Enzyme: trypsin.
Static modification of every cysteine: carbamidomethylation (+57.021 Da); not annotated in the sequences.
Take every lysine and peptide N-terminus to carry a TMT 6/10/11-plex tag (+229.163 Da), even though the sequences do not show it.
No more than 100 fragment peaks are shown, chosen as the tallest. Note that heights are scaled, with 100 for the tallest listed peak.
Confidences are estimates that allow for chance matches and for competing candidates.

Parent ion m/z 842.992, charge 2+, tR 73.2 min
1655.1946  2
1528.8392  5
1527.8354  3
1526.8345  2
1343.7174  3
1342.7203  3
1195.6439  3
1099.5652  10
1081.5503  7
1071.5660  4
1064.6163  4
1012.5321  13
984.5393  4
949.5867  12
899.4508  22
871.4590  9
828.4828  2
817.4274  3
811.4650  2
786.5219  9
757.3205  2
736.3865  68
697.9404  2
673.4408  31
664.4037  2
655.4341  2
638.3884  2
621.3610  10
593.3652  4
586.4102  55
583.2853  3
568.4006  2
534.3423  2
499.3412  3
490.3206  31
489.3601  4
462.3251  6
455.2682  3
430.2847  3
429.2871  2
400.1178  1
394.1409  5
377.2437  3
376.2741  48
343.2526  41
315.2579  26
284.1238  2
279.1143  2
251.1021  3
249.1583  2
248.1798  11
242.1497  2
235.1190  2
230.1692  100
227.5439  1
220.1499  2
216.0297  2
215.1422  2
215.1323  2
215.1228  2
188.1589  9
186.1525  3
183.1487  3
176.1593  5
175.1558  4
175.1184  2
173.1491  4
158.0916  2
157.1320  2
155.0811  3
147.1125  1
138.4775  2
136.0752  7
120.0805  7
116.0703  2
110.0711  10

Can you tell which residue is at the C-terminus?
Lysine, symbol K.

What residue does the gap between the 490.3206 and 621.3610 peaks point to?
Observed 131.0404, residue mass 131.0405, matched to methionine (M).

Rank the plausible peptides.
LFMDYLSPLK
Confidence in the match: almost certain, 99%

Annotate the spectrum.
376.27 is y1 | 489.36 is y2 | 586.41 is y3 | 673.44 is y4 | 786.52 is y5 | 949.59 is y6 | 1064.62 is y7 | 1195.64 is y8 | 1342.72 is y9 | 343.25 is b1 | 490.32 is b2 | 621.36 is b3 | 736.39 is b4 | 899.45 is b5 | 1012.53 is b6 | 1099.57 is b7 | 568.40 is y3-H2O | 655.43 is y4-H2O | 1081.55 is b7-H2O | 315.26 is a1 | 462.33 is a2 | 593.37 is a3 | 871.46 is a5 | 984.54 is a6 | 1071.57 is a7 | 279.11 is internal FM | 394.14 is internal FMD | 120.08 is immonium F | 136.08 is immonium Y | 230.17 is cleaved tag | 1343.72 is y9 13C

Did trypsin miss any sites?
No, none.

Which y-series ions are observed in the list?
y1, y2, y3, y4, y5, y6, y7, y8 and y9.